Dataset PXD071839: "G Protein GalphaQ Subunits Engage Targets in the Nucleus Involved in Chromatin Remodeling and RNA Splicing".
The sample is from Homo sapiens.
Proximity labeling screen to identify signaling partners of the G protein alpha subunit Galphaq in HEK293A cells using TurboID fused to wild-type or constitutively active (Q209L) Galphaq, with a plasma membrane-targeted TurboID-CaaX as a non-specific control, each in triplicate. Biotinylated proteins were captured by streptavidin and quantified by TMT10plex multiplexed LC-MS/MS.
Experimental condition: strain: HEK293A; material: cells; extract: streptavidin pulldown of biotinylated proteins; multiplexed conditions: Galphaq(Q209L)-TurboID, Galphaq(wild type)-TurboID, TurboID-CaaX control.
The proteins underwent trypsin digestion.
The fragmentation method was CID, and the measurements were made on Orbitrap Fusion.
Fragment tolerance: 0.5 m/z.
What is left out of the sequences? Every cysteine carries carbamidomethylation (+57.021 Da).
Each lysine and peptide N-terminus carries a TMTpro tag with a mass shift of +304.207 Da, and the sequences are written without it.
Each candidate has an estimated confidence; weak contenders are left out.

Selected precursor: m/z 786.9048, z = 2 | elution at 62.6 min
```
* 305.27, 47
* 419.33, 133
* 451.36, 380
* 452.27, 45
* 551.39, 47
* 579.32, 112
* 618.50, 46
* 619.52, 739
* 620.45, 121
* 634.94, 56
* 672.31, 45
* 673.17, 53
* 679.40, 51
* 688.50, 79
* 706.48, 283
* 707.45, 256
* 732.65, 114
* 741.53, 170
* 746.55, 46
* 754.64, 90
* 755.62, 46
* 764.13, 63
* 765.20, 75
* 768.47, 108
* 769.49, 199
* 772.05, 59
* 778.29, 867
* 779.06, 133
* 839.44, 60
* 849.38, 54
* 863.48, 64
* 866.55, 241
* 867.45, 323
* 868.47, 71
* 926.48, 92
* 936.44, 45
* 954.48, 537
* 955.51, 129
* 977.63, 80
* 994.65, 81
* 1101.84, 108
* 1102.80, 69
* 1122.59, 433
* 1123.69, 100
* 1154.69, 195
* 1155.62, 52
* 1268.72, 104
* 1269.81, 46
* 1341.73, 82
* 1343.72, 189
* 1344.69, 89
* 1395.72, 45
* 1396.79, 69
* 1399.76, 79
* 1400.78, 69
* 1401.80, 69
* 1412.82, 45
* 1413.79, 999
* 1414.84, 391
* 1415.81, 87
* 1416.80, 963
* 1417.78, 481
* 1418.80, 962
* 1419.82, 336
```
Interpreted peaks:
p-H2O(2+): 778.29
y3: 619.52
b5: 954.48
b7: 1122.59
y1: 451.36
b4: 867.45
y4: 706.48
b3: 707.45
y5: 866.55
y7: 1154.69
b1: 419.33
b5+i: 955.51
y3+i: 620.45
b2: 579.32
b7+i: 1123.69
a5: 926.48
y6: 994.65
y6-NH3: 977.63
y4-H2O: 688.50
b4+i: 868.47
a4: 839.44
y7+i: 1155.62
a3: 679.40
a2: 551.39
y1+i: 452.27
b5-H2O: 936.44
Best candidate: NCQCSPAK (99%)
Modifications: only the fixed ones
Calculated monoisotopic mass: 1571.8045 Da
Mass error: -6.0 ppm
Matched intensity: 45%
Bonds covered: 6 of 7
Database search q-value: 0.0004
From protein: Sulfate transporter (SLC26A2, P50443)
Measured neutral mass: 1571.795 Da
Order taken from the database: P6-A7